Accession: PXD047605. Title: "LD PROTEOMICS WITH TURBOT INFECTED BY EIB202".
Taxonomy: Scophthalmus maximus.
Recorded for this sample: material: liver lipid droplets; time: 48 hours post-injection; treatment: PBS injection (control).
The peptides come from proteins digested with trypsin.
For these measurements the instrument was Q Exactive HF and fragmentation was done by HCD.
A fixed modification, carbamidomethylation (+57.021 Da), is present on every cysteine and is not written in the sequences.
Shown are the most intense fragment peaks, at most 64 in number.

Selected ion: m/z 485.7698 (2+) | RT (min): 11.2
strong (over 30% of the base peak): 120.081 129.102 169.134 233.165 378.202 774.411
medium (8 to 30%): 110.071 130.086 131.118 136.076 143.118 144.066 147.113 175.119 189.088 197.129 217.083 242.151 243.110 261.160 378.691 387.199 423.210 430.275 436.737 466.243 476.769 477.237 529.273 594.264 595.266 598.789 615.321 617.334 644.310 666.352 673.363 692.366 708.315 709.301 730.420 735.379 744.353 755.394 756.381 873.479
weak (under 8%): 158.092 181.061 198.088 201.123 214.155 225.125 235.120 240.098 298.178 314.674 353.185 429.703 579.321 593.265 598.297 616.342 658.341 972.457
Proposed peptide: PVTGADVGVR
Probability correct: 0.99
Modified residues: none
Chemical formula: C41H71N13O14
Share of listed intensity explained: 30%
Bond coverage: 6 of 9
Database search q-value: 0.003
Measured neutral mass: 969.525 Da
Stretches of unproven order: A5-D6, V7-V9
Ion assignments: y1 +R = 175.119; y4 +VGV = 430.275; y6 +AD = 616.342; y7 +G = 673.363; y8 +T = 774.411; y9 +V = 873.479; b2 +PV = 197.129; b3 +T = 298.178; y1-NH3 = 158.092; a2 = 169.134; p-H2O^2+ = 476.769